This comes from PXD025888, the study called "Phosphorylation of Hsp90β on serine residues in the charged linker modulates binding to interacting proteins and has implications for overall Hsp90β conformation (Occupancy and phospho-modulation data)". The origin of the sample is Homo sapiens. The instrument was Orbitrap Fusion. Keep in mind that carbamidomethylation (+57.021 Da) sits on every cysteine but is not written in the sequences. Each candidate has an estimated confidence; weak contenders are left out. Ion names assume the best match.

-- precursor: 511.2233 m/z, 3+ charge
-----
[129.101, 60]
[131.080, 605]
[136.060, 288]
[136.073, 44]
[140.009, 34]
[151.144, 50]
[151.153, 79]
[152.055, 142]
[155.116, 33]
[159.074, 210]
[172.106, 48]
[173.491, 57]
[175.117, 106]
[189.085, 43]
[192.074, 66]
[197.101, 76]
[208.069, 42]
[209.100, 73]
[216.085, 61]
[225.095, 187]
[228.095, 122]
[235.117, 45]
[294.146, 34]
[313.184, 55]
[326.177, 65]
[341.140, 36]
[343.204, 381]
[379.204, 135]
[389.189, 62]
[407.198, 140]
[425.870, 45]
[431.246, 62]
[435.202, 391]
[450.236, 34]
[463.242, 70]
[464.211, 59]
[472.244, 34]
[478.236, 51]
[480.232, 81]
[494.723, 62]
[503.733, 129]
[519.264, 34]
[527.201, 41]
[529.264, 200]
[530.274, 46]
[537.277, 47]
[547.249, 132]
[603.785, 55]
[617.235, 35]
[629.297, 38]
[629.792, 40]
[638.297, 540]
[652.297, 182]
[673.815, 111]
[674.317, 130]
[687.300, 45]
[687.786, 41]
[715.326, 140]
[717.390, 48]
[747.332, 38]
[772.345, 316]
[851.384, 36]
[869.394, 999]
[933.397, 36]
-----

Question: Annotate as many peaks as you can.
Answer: {"175.117": "y1", "343.204": "y3", "172.106": "y3^2", "472.244": "y4", "529.264": "y5", "715.326": "y7", "772.345": "y8", "869.394": "y9", "435.202": "y9^2", "503.733": "y10^2", "547.249": "y11^2", "603.785": "y12^2", "159.074": "b2", "326.177": "y3-NH3", "851.384": "y9-H2O", "494.723": "y10-H2O^2", "638.297": "y13-H3PO4^2", "673.815": "y14-H3PO4^2", "228.095": "b3-H3PO4", "131.080": "a2", "197.101": "int. SH-CO", "225.095": "int. SH", "235.117": "int. HP", "341.140": "int. PGGE", "527.201": "int. PGGEGE", "530.274": "y5 iso1", "674.317": "y14-H3PO4^2 iso1"}

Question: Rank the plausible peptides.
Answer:
1) SAS[+79.9663]LSHPGGEGEPAR: confident

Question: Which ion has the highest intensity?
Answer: Assignment for m/z 869.394: y9, i.e. the last 9 residues (PGGEGEPAR), charge 1+.

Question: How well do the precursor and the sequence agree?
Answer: Calc. m/z 511.2227, error +1.1 ppm.

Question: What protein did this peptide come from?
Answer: Protein Shroom1 (SHROOM1, Q2M3G4), residues 186 to 200.

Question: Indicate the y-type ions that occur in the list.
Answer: y1, y3, y4, y5, y7, y8, y9, y10, y11 and y12.